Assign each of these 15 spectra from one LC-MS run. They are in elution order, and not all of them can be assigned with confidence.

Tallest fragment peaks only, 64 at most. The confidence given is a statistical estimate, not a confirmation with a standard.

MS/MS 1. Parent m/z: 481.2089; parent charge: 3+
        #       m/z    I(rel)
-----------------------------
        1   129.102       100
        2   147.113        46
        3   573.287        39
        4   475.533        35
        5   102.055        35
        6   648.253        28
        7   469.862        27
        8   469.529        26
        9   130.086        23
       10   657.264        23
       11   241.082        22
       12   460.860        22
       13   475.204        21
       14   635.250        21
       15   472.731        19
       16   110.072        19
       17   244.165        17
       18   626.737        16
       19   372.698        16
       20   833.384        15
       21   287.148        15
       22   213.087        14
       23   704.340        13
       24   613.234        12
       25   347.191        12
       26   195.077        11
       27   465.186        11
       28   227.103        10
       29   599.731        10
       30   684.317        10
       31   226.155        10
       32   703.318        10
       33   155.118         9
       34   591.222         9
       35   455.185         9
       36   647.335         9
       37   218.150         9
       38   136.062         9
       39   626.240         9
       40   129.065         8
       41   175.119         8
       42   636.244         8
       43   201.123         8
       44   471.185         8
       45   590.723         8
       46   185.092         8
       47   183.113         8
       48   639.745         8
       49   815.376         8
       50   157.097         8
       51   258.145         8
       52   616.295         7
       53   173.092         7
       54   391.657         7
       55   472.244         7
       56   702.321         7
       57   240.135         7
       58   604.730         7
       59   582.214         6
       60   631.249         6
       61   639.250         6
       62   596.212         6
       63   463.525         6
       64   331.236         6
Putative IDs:
* KAEGAGTEEEGTPK with a calcium ion in place of two protons (+37.947 Da); the site is not settled (confidence 0.40)
Peak assignments:
129.102,y1-H2O
147.113,y1
475.533,parent-NH3³⁺
102.055,imm(E)
648.253,b13²⁺
130.086,y1-NH3
657.264,y13²⁺
475.204,parent-H2O³⁺
635.250,b7-H2O
244.165,y2
613.234,y12-NH3²⁺
599.731,b12²⁺
226.155,y2-H2O
591.222,b12-NH3²⁺
590.723,b12-H2O²⁺
183.113,b2-NH3
639.745,b13-NH3²⁺
391.657,b8²⁺
639.250,b13-H2O²⁺

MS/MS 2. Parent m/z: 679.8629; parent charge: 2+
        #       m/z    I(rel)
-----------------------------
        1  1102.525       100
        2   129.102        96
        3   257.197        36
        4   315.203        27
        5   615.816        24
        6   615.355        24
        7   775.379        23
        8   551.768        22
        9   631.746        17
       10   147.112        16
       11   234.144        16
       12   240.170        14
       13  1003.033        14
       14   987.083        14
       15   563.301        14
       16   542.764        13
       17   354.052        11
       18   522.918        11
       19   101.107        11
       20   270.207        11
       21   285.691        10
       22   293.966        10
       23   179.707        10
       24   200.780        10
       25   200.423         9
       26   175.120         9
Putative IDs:
* KKPETPDSLESK (confidence 0.99)
Peak assignments:
1102.525,y10
129.102,y1-H2O
257.197,b2
615.816,y11²⁺
775.379,y7
551.768,y10²⁺
147.112,y1
234.144,y2
240.170,b2-NH3
563.301,y5
542.764,y10-H2O²⁺
101.107,a1

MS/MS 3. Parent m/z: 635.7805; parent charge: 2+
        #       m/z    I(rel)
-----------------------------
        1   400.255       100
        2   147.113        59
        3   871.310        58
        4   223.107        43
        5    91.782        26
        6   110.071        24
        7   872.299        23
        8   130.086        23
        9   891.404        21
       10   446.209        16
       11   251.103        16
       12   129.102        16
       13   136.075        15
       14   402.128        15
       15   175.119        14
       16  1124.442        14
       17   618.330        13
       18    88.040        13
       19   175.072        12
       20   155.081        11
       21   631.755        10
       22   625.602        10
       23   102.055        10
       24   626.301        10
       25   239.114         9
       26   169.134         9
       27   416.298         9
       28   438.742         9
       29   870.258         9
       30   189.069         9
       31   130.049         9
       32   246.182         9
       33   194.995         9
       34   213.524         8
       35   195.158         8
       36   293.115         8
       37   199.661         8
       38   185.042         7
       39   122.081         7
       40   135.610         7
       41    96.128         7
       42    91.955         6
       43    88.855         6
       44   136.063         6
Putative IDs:
* SYEPQEDPGVK, carrying a sodium ion in place of a proton (+21.982 Da) at an undetermined site (confidence 0.90)
Peak assignments:
400.255,y4
147.113,y1
871.310,b7
223.107,a2
130.086,y1-NH3
251.103,b2
129.102,y1-H2O
136.075,imm(Y)
402.128,b3
1124.442,b10
88.040,imm(D)
155.081,int PG
102.055,imm(E)
246.182,y2

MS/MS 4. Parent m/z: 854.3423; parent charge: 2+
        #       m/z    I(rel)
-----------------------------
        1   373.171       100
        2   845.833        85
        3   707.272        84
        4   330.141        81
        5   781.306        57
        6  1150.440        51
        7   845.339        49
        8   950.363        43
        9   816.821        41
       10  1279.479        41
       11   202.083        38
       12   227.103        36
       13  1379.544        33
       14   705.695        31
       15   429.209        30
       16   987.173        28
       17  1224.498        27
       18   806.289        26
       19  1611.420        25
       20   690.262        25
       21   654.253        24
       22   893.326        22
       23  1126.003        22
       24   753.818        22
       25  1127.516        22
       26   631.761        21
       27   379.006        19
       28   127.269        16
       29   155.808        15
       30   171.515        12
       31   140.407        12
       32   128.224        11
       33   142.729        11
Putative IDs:
* SNQVEAEGADAGPAPEAG + a calcium ion in place of two protons (+37.947 Da) (site open) (confidence 0.40)
Peak assignments:
373.171,y4
845.833,parent-NH3²⁺
330.141,b3
1150.440,y13
845.339,parent-H2O²⁺
950.363,y11
1279.479,y14
202.083,b2
227.103,int PE
429.209,b4
893.326,y10

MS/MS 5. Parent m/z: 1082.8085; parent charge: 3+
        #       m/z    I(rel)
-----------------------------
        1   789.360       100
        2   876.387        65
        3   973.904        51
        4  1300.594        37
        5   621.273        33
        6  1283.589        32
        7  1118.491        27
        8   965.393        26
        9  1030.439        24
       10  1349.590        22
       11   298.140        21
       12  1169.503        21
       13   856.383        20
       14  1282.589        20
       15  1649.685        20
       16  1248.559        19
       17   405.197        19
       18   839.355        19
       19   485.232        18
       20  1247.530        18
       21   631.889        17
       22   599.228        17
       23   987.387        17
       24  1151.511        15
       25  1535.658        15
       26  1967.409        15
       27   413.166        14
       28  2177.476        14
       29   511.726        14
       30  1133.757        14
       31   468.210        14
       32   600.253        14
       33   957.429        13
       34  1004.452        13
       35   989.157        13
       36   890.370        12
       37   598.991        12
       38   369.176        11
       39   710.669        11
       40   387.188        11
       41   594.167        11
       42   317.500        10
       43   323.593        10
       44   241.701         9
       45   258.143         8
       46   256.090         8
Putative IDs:
* QADVADQQTTELPAEN[Deamidated]GETENQSPASEEEK (confidence 0.90)
Peak assignments:
789.360,y7
876.387,y8
973.904,y18²⁺
1300.594,b12
621.273,y5
1283.589,b12-NH3
1118.491,y10
965.393,y18-NH3²⁺
1030.439,y19²⁺
298.140,int PAE
1169.503,b11-H2O
856.383,b8
1282.589,b12-H2O
1649.685,y15
405.197,y3
839.355,b8-NH3
485.232,b5
1247.530,y11
599.228,int PAEN[Deamidated]GE
413.166,int PAEN[Deamidated]
468.210,b5-NH3
600.253,b6
957.429,b9
1004.452,y9
387.188,y3-H2O
258.143,y2-H2O

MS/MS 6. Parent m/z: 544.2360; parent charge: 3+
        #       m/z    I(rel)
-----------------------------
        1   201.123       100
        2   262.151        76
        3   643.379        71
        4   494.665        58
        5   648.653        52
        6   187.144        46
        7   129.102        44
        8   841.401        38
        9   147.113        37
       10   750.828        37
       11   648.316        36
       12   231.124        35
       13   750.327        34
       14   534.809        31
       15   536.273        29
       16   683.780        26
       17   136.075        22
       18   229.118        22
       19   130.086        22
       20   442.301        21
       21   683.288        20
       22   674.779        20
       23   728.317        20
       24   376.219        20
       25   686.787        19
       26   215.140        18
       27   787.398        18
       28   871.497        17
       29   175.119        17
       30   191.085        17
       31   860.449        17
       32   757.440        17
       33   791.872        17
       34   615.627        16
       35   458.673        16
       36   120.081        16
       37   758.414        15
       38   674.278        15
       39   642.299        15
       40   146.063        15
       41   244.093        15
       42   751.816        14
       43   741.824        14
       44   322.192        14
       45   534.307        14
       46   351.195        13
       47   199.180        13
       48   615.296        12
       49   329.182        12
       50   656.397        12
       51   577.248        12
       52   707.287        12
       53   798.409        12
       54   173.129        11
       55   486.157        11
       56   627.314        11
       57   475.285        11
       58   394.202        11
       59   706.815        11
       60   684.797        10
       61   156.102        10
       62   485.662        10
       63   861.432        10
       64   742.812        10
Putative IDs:
* MSESLDTADPAVTGAK with a calcium ion in place of two protons (+37.947 Da); the site is not settled (confidence 0.90)
Peak assignments:
201.123,y2-NH3
643.379,y7
129.102,y1-H2O
147.113,y1
750.828,y15²⁺ M+1
750.327,y15²⁺
130.086,y1-NH3
376.219,y4
191.085,a2
758.414,y8
642.299,y13²⁺
741.824,y15-NH3²⁺
322.192,y7²⁺
329.182,int AVTG
475.285,y5
706.815,y14²⁺

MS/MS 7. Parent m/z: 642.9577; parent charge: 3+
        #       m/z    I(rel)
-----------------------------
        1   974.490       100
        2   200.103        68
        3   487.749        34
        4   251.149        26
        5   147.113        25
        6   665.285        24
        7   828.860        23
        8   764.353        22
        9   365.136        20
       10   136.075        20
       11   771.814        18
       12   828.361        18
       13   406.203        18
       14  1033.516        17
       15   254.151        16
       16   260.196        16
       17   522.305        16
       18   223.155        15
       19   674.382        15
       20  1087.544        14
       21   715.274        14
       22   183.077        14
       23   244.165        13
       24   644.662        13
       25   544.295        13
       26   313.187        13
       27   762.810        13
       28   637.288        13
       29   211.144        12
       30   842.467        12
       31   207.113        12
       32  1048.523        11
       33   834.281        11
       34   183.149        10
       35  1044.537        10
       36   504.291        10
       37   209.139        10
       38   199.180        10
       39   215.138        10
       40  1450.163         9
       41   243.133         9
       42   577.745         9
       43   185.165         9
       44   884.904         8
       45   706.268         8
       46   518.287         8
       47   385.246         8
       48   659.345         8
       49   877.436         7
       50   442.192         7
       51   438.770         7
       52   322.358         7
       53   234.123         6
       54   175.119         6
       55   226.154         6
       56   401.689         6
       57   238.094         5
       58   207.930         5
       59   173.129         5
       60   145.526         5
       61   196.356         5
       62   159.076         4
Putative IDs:
* GTILISSEEGETEANNPK, carrying a calcium ion in place of two protons (+37.947 Da) at an undetermined site (confidence 0.40)
Peak assignments:
147.113,y1
828.860,y15²⁺ M+1
771.814,y14²⁺
828.361,y15²⁺
254.151,b3-H2O
715.274,y13²⁺
244.165,y2
762.810,y14-H2O²⁺
637.288,parent-NH3³⁺
884.904,y16²⁺
706.268,y13-H2O²⁺
385.246,b4
226.154,y2-H2O
159.076,b2

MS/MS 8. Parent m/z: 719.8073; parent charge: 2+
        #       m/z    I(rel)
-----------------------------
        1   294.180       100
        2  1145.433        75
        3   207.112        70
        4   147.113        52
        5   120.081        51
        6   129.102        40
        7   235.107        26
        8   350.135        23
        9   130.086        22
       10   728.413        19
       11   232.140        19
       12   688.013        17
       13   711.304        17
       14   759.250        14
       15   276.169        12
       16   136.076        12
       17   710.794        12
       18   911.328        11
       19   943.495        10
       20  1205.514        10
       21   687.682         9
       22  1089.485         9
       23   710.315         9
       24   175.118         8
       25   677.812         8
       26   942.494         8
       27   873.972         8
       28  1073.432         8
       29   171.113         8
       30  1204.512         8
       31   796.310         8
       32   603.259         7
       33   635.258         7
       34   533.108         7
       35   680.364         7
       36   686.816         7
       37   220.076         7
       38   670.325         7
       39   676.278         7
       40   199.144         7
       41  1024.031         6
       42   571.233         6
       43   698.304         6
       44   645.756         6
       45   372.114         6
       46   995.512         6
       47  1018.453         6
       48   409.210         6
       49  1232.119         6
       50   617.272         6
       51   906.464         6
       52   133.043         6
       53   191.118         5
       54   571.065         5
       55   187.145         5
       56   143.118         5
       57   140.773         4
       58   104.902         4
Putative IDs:
* SFDANSDGTLDFK with a sodium ion in place of a proton (+21.982 Da); the site is not settled (confidence 0.90)
Peak assignments:
294.180,y2
1145.433,b11
207.112,a2
147.113,y1
120.081,imm(F)
129.102,y1-H2O
235.107,b2
350.135,b3
130.086,y1-NH3
711.304,parent-NH3²⁺
759.250,b7
276.169,y2-H2O
710.794,parent-H2O²⁺
1205.514,y11 M+1
1089.485,y10
1204.512,y11
680.364,y6
1018.453,y9
409.210,y3

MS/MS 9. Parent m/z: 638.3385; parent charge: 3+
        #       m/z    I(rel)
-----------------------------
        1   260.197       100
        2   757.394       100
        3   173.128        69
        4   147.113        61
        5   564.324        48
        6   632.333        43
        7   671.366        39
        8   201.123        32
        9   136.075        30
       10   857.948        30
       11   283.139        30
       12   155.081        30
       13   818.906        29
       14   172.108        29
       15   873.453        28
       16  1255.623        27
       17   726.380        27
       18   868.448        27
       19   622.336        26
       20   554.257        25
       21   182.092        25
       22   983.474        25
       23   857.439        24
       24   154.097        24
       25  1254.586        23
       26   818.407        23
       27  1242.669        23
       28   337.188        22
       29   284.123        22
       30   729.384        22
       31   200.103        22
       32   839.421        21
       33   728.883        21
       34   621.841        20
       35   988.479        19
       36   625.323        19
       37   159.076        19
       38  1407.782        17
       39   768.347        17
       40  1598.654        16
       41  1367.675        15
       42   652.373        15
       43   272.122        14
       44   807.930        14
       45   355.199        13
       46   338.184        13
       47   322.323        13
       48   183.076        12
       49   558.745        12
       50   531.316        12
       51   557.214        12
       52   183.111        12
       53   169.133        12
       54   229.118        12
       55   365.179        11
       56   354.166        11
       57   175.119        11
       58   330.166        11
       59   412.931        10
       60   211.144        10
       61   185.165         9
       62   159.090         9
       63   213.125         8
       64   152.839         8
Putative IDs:
* QATVGDVN[Deamidated]TDRPGLLDLK (confidence 0.90)
Peak assignments:
260.197,y2
757.394,y14²⁺
173.128,int TV-CO
147.113,y1
564.324,y10²⁺
632.333,parent-H2O³⁺
671.366,y12²⁺
201.123,int TV
283.139,b3-H2O
155.081,int PG
818.906,b16-NH3²⁺
172.108,a2
554.257,b6-H2O
182.092,b2-H2O
818.407,b16-H2O²⁺
1242.669,y11
284.123,b3-NH3
729.384,y13²⁺ M+1
200.103,b2
728.883,y13²⁺
621.841,y11²⁺
768.347,b8-H2O
272.122,int VGD
183.076,b2-NH3
183.111,int TV-H2O
229.118,int LD

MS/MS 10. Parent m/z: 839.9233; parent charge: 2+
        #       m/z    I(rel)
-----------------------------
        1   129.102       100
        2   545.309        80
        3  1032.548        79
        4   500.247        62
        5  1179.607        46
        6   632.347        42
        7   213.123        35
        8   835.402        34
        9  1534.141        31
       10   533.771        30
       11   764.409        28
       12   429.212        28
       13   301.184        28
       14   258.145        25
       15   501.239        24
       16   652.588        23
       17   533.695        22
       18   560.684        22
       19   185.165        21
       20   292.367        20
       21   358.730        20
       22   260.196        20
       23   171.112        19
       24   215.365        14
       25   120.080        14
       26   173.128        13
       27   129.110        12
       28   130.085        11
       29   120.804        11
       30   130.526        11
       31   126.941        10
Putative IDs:
* [Carbamidomethyl]-VTNGAFTGEISPGMIK (confidence 0.40)
Peak assignments:
129.102,a1
545.309,y5
1032.548,y10
500.247,b5
1179.607,y11
632.347,y6
429.212,b4
258.145,b2
260.196,y2
120.080,imm(F)
130.085,y1-NH3

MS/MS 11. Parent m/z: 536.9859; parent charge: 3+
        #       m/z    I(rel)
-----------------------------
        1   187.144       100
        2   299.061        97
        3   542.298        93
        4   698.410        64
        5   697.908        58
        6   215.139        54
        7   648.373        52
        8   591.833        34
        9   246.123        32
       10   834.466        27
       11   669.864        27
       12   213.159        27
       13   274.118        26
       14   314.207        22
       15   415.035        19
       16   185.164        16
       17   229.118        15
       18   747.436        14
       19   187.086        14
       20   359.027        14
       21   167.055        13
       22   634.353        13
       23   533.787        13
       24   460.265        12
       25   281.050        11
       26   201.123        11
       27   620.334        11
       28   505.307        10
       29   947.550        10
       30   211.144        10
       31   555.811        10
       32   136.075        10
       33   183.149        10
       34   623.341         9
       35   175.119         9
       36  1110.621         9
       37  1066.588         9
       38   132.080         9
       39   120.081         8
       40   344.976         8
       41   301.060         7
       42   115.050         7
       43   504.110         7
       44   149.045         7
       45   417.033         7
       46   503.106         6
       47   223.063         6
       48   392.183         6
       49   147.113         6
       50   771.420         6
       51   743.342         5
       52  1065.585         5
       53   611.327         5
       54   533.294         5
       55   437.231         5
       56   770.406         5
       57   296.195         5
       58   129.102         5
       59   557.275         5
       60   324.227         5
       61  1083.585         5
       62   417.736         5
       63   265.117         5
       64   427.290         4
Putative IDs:
* TLVLVPLLANN[Deamidated]RER (confidence 0.65)
* TLVLVPLLAN[Deamidated]NRER (confidence 0.30)
Positional isomers that this scan does not fully resolve.
Peak assignments (best match):
187.144,a2
542.298,y9²⁺
698.410,y12²⁺ M+1
697.908,y12²⁺
215.139,b2
648.373,y11²⁺
591.833,y10²⁺
213.159,int LV
314.207,b3
185.164,int LV-CO
533.787,y9-NH3²⁺
460.265,y3
211.144,int PL
183.149,int PL-CO
175.119,y1
743.342,y6-NH3
1065.585,y9-H2O
533.294,y9-H2O²⁺
437.231,y7²⁺
296.195,b3-H2O
557.275,y4-H2O
324.227,int PLL
1083.585,y9
427.290,b4

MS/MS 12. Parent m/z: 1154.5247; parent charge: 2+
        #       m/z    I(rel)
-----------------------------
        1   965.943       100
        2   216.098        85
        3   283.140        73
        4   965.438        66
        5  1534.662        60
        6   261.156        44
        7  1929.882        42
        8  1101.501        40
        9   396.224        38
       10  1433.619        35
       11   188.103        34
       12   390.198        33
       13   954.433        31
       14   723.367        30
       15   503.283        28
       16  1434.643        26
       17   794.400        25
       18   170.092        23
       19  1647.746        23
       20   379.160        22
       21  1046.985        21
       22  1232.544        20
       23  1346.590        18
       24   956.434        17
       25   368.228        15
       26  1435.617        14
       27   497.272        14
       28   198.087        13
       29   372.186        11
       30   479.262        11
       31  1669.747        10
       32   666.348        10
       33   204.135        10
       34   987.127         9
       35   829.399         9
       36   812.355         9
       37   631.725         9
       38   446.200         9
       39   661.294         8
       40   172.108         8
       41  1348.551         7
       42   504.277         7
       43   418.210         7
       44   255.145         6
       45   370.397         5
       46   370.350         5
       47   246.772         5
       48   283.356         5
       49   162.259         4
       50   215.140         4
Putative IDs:
* [Carbamidomethyl]-SAYPGQITSNMFC[Carbamidomethyl]AGYLEGGK (confidence 0.70)
Peak assignments:
965.943,y18²⁺ M+1
216.098,b2
283.140,int PGQ
965.438,y18²⁺
1534.662,y14
261.156,y3
1929.882,y18
1101.501,y10
396.224,int PGQI
1433.619,y13
188.103,a2
390.198,y4
954.433,y9
723.367,y7
503.283,y5
794.400,y8
1647.746,y15
379.160,b3
1046.985,y19²⁺
1232.544,y11
1346.590,y12
956.434,y18-H2O²⁺
497.272,int PGQIT
198.087,b2-H2O
372.186,y4-H2O
666.348,y6
204.135,y2
446.200,int YPGQ
661.294,b6
215.140,int IT

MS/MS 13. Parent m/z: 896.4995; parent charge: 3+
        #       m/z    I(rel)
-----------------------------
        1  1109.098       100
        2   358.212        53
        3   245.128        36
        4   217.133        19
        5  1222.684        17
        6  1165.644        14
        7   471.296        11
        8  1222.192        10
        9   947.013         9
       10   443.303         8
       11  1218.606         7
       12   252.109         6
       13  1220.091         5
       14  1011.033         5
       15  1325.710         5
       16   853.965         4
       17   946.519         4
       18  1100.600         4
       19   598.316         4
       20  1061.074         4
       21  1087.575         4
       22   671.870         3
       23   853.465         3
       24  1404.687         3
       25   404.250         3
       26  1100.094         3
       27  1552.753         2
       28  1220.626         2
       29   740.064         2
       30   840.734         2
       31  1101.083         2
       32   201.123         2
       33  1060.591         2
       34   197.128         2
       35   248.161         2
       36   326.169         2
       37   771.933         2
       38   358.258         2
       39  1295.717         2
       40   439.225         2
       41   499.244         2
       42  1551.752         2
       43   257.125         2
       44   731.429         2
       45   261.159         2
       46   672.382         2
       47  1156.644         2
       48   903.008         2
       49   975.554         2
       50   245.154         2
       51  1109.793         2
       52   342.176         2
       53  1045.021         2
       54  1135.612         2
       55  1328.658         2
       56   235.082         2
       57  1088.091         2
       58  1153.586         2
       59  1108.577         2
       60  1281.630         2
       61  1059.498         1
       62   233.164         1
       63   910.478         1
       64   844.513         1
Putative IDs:
* PFLLPVESVYSIPGRGTVVTGTLER (confidence 0.99)
Peak assignments:
1109.098,y21²⁺
358.212,b3
245.128,b2
217.133,a2
1222.684,y23²⁺ M+1
1165.644,y22²⁺
471.296,b4
1222.192,y23²⁺
947.013,y18²⁺ M+1
443.303,a4
1011.033,y19²⁺
1325.710,y13-NH3
853.965,y16²⁺ M+1
946.519,y18²⁺
1100.600,y21-NH3²⁺
671.870,y13²⁺
853.465,y16²⁺
1100.094,y21-H2O²⁺
201.123,int SI
1060.591,y20²⁺
197.128,int PV
326.169,int PVE
771.933,y15²⁺
1295.717,y24²⁺
261.159,int FL
1156.644,y22-H2O²⁺
903.008,y17²⁺
975.554,y9
233.164,int FL-CO

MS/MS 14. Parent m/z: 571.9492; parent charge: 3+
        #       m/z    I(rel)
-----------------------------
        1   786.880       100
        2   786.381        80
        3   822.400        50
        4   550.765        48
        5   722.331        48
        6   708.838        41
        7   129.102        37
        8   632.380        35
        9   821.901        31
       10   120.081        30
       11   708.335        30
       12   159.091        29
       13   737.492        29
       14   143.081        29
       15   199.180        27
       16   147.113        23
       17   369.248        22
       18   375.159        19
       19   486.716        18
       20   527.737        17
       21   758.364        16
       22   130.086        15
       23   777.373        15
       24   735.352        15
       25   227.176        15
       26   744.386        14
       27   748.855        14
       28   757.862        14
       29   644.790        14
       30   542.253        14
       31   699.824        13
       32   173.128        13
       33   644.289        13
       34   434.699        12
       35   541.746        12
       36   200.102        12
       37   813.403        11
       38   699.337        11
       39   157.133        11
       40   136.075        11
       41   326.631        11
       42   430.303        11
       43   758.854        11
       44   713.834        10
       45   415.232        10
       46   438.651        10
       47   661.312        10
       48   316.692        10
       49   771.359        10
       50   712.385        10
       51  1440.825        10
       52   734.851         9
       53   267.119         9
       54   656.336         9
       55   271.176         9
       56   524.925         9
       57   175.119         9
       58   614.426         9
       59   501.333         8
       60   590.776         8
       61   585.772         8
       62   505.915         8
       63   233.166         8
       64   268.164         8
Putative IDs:
* AAGVSVEPFWPGLFAK with a calcium ion in place of two protons (+37.947 Da) (unlocalised) (confidence 0.40)
Peak assignments:
786.880,y14²⁺ M+1
786.381,y14²⁺
822.400,y15²⁺ M+1
708.838,y12²⁺ M+1
129.102,y1-H2O
632.380,y6
821.901,y15²⁺
120.081,imm(F)
708.335,y12²⁺
159.091,imm(W)
143.081,b2
147.113,y1
758.364,y13²⁺ M+1
130.086,y1-NH3
777.373,y14-H2O²⁺
748.855,y13-H2O²⁺
757.862,y13²⁺
699.824,y12-NH3²⁺
200.102,b3
699.337,y12-H2O²⁺
415.232,int PGLF
316.692,y6²⁺
268.164,y5²⁺

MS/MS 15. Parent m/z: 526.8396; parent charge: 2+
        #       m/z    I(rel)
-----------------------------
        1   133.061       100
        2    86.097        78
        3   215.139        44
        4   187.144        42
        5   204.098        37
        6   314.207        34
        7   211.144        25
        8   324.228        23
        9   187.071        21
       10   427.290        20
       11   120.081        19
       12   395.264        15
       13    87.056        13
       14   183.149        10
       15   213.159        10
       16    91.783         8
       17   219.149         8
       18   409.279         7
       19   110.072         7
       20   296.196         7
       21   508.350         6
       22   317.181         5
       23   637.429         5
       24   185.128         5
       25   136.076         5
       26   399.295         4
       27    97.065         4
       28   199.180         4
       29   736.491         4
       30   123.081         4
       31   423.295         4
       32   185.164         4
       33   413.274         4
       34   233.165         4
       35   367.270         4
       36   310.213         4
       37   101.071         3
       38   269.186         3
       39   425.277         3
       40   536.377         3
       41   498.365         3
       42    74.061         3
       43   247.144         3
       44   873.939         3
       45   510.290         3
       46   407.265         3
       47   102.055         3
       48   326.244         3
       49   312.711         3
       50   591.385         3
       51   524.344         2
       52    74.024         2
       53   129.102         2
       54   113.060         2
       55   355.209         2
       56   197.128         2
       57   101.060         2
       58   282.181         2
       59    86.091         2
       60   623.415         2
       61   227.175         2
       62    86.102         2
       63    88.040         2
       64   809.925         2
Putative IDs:
* TLVLVPLLAN (confidence 0.99)
Peak assignments:
133.061,y1
86.097,imm(L/I)
215.139,b2
187.144,a2
204.098,y2
314.207,b3
211.144,int PL
324.228,int PLL
187.071,y2-NH3
427.290,b4
395.264,int PLLA
87.056,imm(N)
183.149,int PL-CO
213.159,int LV
409.279,b4-H2O
296.196,b3-H2O
508.350,b5-H2O
317.181,y3
185.128,int LA
399.295,a4
199.180,int LL-CO
736.491,b7
423.295,int LVPL
185.164,int LV-CO
310.213,int LVP
74.061,a1
510.290,y5-NH3
326.244,int LVL
197.128,b2-H2O
623.415,b6
227.175,int LL

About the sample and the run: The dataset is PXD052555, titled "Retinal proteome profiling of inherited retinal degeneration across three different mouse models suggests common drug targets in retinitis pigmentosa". The sample was prepared from Mus musculus. Sample conditions: material: retina; genotype: wild type; health: healthy; time: postnatal day 38; setting: dark rearing to postnatal day 28, then cyclic light rearing for 9 days; sex: female. The proteins had been digested by trypsin. For these measurements the instrument was Q Exactive and fragmentation was done by HCD.